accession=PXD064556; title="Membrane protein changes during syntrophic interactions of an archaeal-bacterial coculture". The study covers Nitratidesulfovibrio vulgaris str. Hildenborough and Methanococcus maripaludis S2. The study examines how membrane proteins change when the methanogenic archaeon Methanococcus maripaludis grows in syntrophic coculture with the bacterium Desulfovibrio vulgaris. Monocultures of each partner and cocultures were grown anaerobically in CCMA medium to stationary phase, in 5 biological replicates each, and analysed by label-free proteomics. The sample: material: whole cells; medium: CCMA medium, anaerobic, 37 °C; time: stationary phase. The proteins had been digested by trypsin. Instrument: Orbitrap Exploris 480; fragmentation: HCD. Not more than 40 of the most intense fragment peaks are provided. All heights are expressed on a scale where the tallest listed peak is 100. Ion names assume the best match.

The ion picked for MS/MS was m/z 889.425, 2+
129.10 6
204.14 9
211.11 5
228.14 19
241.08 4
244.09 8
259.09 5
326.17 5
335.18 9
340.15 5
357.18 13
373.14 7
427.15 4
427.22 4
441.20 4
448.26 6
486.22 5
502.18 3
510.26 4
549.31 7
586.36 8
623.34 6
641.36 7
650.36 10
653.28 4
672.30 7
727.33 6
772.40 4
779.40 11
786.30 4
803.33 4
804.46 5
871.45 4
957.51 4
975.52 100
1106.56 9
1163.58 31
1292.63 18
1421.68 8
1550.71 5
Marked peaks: y2 +GK (204.14) | y3 +M (335.18) | y4 +L (448.26) | y5 +T (549.31) | y6 +T (650.36) | y7 +E (779.40) | y9 +PV (975.52) | y10 +M (1106.56) | y11 +G (1163.58) | y12 +E (1292.63) | y13 +E (1421.68) | y14 +E (1550.71) | b2 +LN (228.14) | b3 +E (357.18) | b4 +E (486.22) | b7 +EGM (803.33) | y1-18 (129.10) | y9-18 (957.51) | b2-17 (211.11) | b3-17 (340.15) | b7-17 (786.30) | internal EE-18 (241.08) | internal NE (244.09) | internal EE (259.09) | internal PVE (326.17) | internal NEE (373.14) | internal PVET (427.22) | internal NEEE (502.18) | internal PVETTL (641.36)
Candidate sequences:
- LNEEEGMPVETTLMGK (99%)
Mods: none; Molecular formula: C74H124N18O28S2; Explained intensity: 85%; Bonds covered: 12 of 15; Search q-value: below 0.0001; Protein's organism: Nitratidesulfovibrio vulgaris; Measured neutral mass: 1776.835 Da